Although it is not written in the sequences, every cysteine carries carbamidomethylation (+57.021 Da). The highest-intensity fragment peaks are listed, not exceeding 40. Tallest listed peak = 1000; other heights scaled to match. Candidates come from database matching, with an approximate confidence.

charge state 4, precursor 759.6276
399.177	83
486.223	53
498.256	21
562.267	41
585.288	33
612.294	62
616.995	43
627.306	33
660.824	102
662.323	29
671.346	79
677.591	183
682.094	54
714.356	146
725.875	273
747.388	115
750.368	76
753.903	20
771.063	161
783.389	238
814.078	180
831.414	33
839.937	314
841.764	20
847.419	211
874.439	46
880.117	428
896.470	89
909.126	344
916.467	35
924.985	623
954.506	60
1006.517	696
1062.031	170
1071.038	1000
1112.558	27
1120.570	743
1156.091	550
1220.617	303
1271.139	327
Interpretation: YFSPTEAVEYGIIDKVVYNERGSQDR
Confidence in the match: confident, 99%
Calculated monoisotopic mass: 3034.4672 Da | Error: +4.6 ppm | Matched intensity: 87% | Cleavages seen: 14 of 25 | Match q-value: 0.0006 | Measured neutral mass: 3034.481 Da | Residues the ladder does not order: Y1-F2, K15-V16, V17-R26
Fragment matches: 612.294 is y10 2+ | 725.875 is y12 2+ | 783.389 is y13 2+ | 839.937 is y14 2+ | 896.470 is y15 2+ | 924.985 is y16 2+ | 616.995 is y16 3+ | 1006.517 is y17 2+ | 671.346 is y17 3+ | 1071.038 is y18 2+ | 714.356 is y18 3+ | 1120.570 is y19 2+ | 747.388 is y19 3+ | 1156.091 is y20 2+ | 771.063 is y20 3+ | 1220.617 is y21 2+ | 814.078 is y21 3+ | 1271.139 is y22 2+ | 880.117 is y23 3+ | 909.126 is y24 3+ | 682.094 is y24 4+ | 831.414 is y14-NH3 2+ | 916.467 is y16-NH3 2+ | 1062.031 is y18-H2O 2+ | 498.256 is int PTEAV

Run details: Species sampled: Arabidopsis thaliana. Sample conditions: material: rosette leaf, StrepTactin affinity eluate. The proteins were cleaved with trypsin. The spectra were recorded on Q Exactive.